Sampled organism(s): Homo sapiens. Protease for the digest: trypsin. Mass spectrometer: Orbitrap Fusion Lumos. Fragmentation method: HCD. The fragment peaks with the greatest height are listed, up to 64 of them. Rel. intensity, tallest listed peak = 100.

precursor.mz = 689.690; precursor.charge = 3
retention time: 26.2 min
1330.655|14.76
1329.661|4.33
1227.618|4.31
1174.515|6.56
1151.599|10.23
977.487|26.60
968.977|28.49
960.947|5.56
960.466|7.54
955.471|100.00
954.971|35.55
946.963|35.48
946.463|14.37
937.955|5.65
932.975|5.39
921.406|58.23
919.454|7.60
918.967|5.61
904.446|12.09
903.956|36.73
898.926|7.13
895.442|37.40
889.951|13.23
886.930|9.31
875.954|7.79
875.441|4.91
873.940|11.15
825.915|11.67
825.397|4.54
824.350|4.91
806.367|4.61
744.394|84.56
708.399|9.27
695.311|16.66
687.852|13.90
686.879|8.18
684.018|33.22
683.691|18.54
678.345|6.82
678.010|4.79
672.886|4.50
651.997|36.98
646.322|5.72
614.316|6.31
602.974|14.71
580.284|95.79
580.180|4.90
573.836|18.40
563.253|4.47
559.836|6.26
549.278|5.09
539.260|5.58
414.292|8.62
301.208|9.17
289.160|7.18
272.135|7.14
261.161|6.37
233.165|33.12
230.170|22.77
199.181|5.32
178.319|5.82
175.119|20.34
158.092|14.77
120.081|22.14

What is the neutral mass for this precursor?
The expression (m/z − 1.00728) × 3 evaluates to 2066.048 Da.

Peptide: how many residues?
16 residues.

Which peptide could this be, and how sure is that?
IFGSNK[+229.1629]NRPEDYQGGR (high)

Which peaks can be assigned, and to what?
{"immonium F": 120.081, "y1-17": 158.092, "y1": 175.119, "tag ion": 230.170, "a2": 233.165, "b2": 261.161, "y3-17": 272.135, "y3": 289.160, "y9^2": 539.260, "y5-17": 563.253, "b8^2": 573.836, "y5": 580.284, "y14^3": 602.974, "y15^3": 651.997, "precursor-18^3": 683.691, "precursor-17^3": 684.018, "b10^2": 686.879, "y6": 695.311, "b11^2": 744.394, "y7": 824.350, "b12^2": 825.915, "y13^2": 875.441, "b13^2": 889.951, "y14-17^2": 895.442, "y14^2": 903.956, "y8": 921.406, "b15-18^2": 937.955, "b15^2": 946.963, "y15-17^2": 968.977, "y15^2": 977.487, "y10-17": 1174.515}